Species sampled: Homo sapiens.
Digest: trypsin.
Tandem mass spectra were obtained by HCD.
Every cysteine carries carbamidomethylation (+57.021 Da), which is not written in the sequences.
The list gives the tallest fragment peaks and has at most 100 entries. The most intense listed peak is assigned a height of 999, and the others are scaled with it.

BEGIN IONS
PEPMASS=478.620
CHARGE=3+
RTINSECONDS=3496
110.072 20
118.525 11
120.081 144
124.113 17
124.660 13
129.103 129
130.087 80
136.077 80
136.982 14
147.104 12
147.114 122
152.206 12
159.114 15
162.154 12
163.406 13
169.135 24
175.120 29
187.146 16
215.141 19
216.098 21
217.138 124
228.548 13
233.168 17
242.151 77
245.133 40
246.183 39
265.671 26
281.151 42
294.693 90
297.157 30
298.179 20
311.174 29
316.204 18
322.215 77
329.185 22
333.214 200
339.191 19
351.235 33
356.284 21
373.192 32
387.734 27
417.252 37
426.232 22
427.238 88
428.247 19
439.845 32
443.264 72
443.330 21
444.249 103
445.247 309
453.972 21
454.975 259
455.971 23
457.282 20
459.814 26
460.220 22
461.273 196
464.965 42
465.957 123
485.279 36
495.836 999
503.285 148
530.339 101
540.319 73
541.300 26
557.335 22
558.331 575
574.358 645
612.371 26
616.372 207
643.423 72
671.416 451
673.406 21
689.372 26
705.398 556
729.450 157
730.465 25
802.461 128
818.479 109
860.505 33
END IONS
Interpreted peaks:
m/z 574.358: y5
m/z 705.398: y6
m/z 616.372: b5
m/z 333.214: y3
m/z 461.273: y4
m/z 120.081: immonium F
m/z 129.103: y1-18
m/z 147.114: y1
m/z 818.479: y7
m/z 444.249: y4-17
m/z 130.087: y1-17
m/z 443.264: y4-18
m/z 246.183: y2
m/z 485.279: b4-18
m/z 860.505: b7
m/z 373.192: int. MLQ
m/z 311.174: int. LQS-18
m/z 329.185: int. LQS
m/z 460.220: int. MLQS
m/z 557.335: y5-17
m/z 457.282: y8-18^2+
Shortlist: {"[Acetyl]-KGKFLLMLQSVK": "85%", "none of these": "15%"}
Modifications: acetylation on the N-terminus
Chemical formula: C67H116N16O16S
Protein match: N-alpha-acetyltransferase 16, NatA auxiliary subunit (NAA16, Q6N069)
Location: 685-696
Species: Homo sapiens